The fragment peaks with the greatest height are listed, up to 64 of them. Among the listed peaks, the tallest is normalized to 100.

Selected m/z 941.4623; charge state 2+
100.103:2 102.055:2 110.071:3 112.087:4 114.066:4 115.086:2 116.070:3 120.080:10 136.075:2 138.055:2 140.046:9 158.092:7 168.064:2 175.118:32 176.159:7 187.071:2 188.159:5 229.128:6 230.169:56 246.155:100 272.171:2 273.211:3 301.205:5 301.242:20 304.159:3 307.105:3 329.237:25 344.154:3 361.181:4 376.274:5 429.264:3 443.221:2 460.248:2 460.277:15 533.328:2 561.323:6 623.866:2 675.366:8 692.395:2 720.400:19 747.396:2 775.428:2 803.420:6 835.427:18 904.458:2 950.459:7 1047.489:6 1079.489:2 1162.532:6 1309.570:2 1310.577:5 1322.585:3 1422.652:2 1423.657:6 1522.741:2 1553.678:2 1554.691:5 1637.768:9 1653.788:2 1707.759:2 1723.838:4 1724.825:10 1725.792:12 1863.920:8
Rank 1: (tmt)-VMTNQEN(deam)DFLVDAR
How sure: almost certain, 99%
Other candidates: n/a
Chemical formula: C77[13C]4H129N20[15N]O28S
Precursor mass error: -2.2 ppm
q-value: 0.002
Protein match: Calponin-homology (CH) domain-containing protein (NEMVEDRAFT_v1g239614, A7RNL3)
Residues: 1880-1893
Observed mass: 1880.910 Da
Annotation: immonium E (102.055); immonium R-17 (112.087); immonium F (120.080); y1-17 (158.092); y1 (175.118); internal DA (187.071); y2-17 (229.128); cleaved tag (230.169); y2 (246.155); a1 (301.242); b1 (329.237); y3-17 (344.154); y3 (361.181); y4-17 (443.221); y4 (460.248); b2 (460.277); a3 (533.328); b3 (561.323); b4 (675.366); y6 (720.400); a5 (775.428); b5 (803.420); y7 (835.427); y8 (950.459); b7 (1047.489); y9 (1079.489); y13 (1553.678)

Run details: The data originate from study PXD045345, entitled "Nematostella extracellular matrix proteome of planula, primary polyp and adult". Taxonomy: Nematostella vectensis. Sample conditions: material: decellularized mesoglea (extracellular matrix). Enzymatic digestion was performed using trypsin. Instrument used: Q Exactive.